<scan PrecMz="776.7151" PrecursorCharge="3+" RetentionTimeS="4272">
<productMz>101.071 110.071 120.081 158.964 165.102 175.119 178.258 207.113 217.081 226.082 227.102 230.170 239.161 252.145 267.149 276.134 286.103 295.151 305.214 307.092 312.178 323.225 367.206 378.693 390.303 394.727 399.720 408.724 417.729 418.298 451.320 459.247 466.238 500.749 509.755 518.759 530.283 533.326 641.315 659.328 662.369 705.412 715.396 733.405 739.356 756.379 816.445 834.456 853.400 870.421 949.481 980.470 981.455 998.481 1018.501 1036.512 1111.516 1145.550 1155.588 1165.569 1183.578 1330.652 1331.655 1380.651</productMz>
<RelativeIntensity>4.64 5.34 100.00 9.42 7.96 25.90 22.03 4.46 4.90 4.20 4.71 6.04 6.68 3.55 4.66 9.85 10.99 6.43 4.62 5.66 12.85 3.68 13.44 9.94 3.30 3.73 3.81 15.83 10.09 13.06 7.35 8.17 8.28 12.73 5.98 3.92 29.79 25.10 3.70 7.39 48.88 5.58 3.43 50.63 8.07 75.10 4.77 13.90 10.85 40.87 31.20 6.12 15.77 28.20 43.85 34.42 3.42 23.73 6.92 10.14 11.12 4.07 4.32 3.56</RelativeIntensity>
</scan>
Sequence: [TMTpro]-LDEATDSFFQNPEAFHR, 99%
Molecular formula: C98[13C]7H151N25[15N]2O33; Calculated mass: 2327.1143 Da; Matched intensity: 81%; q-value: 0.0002; Protein: DCN1-like protein 2 (Dcun1d2, Q8BZJ7); Organism: Mus musculus
Peak identities:
101.071 → imm Q
110.071 → imm H
120.081 → imm F
175.119 → y1
217.081 → int TD
227.102 → int PE
276.134 → int FQ
295.151 → y2-NH3
305.214 → tag ion
312.178 → y2
378.693 → y6(2+)
390.303 → a1
418.298 → b1
459.247 → y3
530.283 → y4
533.326 → b2
641.315 → y5-H2O
659.328 → y5
662.369 → b3
705.412 → a4
715.396 → b4-H2O
733.405 → b4
739.356 → y6-NH3
756.379 → y6
816.445 → b5-H2O
834.456 → b5
853.400 → y7-NH3
870.421 → y7
949.481 → b6
980.470 → y8-H2O
981.455 → y8-NH3
998.481 → y8
1018.501 → b7-H2O
1036.512 → b7
1145.550 → y9
1155.588 → a8
1165.569 → b8-H2O
1183.578 → b8
1330.652 → b9
1331.655 → b9 iso1

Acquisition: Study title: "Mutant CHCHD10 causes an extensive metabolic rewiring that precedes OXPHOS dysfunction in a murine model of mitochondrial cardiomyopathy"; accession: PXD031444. The sample originates from Mus musculus. Recorded for this sample: material: heart. The protease here was trypsin. Instrument used: Orbitrap Fusion Lumos. Fragmentation used: HCD.